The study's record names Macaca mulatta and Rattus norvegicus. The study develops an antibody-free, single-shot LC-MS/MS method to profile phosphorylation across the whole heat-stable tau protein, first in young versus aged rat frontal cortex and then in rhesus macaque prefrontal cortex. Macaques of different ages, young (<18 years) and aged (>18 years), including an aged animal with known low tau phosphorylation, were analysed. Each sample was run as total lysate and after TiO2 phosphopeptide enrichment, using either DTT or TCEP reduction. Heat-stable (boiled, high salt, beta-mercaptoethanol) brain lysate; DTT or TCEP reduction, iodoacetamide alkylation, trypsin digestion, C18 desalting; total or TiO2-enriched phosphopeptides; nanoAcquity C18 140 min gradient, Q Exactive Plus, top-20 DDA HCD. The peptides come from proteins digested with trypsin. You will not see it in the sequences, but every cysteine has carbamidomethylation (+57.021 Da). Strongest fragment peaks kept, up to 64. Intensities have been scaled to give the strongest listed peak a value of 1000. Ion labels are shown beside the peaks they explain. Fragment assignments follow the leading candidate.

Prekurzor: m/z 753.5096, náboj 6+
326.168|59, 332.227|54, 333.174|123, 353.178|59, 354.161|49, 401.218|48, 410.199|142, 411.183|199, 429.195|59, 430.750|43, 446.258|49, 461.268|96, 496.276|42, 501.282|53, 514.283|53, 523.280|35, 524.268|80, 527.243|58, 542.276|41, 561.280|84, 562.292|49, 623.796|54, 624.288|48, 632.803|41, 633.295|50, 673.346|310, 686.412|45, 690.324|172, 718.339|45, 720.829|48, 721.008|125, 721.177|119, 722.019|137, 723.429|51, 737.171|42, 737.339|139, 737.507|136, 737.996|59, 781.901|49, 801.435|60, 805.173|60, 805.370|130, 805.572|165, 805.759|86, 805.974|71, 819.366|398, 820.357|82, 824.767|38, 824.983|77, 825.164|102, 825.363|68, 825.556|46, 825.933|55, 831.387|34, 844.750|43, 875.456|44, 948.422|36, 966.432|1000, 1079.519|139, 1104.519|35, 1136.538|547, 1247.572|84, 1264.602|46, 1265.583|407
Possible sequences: no peptide assigned